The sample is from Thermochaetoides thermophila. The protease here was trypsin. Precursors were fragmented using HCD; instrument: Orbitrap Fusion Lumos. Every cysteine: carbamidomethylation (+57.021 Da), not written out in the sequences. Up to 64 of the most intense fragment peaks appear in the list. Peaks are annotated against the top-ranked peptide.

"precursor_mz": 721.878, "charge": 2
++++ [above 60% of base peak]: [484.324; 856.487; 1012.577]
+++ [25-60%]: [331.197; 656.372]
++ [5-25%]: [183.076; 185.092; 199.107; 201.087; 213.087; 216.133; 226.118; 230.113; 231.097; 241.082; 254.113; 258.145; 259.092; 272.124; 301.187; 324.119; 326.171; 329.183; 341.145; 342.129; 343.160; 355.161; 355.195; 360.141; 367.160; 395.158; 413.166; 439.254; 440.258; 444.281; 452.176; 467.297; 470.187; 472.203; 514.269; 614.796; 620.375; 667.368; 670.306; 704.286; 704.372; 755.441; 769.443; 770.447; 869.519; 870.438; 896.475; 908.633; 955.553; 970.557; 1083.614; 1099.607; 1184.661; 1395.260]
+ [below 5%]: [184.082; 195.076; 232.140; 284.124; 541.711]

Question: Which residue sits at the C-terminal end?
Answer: Arginine, R.

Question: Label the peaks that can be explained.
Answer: 484.324: y4, 656.372: y6, 755.441: y7, 856.487: y8, 955.553: y9, 1012.577: y10, 1083.614: y11, 1184.661: y12, 259.092: b2, 360.141: b3, 467.297: y4-NH3, 241.082: b2-H2O, 342.129: b3-H2O, 413.166: b4-H2O, 470.187: b5-H2O, 670.306: b7-H2O, 231.097: a2, 185.092: int DP-CO, 213.087: int DP, 230.113: int TAG, 258.145: int GVT, 272.124: int VGD, 329.183: int TAGV

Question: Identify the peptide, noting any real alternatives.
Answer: EETAGVTVGDPVIR, 0.99

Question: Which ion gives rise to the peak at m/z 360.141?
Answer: Assignment for m/z 360.141: b3, i.e. the first 3 residues (EET), charge 1+.

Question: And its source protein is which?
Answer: V-type proton ATPase catalytic subunit A (CTHT_0027860, G0S792, Chaetomium thermophilum), residues 267 to 280.

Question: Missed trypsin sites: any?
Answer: No missed sites.